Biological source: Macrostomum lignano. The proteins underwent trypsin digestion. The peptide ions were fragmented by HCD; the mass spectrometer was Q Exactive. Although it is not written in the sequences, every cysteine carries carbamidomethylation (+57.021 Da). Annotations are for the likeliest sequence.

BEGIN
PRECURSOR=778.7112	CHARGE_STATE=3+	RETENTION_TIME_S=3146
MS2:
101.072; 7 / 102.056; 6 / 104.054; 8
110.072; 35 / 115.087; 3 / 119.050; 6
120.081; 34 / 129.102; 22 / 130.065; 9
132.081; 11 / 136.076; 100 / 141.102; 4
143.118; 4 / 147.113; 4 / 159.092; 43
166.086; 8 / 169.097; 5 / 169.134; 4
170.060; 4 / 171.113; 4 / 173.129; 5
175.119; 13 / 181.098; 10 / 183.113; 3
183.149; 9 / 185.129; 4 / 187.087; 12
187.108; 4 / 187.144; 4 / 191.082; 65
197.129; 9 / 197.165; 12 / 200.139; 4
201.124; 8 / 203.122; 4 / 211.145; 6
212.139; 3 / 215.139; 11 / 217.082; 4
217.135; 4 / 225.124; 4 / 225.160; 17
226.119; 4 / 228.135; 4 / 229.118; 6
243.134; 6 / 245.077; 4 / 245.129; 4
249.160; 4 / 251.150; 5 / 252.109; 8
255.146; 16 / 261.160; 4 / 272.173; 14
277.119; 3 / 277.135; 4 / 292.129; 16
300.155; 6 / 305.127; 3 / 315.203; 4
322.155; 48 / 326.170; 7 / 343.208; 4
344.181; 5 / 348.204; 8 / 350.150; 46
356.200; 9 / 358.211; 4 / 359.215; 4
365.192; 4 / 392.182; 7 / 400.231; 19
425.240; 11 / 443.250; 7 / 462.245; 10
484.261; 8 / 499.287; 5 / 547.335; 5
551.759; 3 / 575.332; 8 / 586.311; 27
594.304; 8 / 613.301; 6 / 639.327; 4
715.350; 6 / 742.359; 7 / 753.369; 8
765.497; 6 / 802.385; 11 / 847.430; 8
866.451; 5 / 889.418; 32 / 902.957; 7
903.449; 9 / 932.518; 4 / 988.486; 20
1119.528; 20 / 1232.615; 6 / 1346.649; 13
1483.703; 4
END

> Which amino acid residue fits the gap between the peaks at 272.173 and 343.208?
The match is alanine (A): gap 71.035, residue mass 71.037.

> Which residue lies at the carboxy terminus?
That is arginine (R).

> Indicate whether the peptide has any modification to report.
No modifications to list.

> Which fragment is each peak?
175.119 [y1 +R], 272.173 [y2 +P], 343.208 [y3 +A], 400.231 [y4 +G], 586.311 [y5 +W], 715.350 [y6 +E], 802.385 [y7 +S], 889.418 [y8 +S], 1119.528 [y10 +MV], 1232.615 [y11 +I], 1483.703 [y13 +HN], 742.359 [y13^2], 847.430 [y15^2 +PL], 350.150 [b2 +YW], 551.759 [b8^2], 1346.649 [b10 +IM], 255.146 [y2-NH3], 902.957 [y16-NH3^2], 322.155 [a2], 141.102 [AP-CO internal], 169.097 [AP internal], 183.149 [PL-CO internal], 187.108 [VS internal], 200.139 [NI-CO internal], 211.145 [PL internal], 217.082 [SE internal], 226.119 [QP internal], 228.135 [NI internal], 251.150 [LH internal], 252.109 [HN internal], 292.129 [YQ internal], 348.204 [PLH internal], 365.192 [LHN internal], 462.245 [PLHN internal], 575.332 [PLHNI internal], 101.072 [Q immonium], 102.056 [E immonium], 104.054 [M immonium], 110.072 [H immonium], 136.076 [Y immonium], 159.092 [W immonium]

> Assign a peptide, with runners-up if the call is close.
YWYQPLHNIMVSSEWGAPR - 99%

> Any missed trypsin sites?
Missed sites: 0.

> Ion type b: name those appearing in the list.
b2, b8 and b10.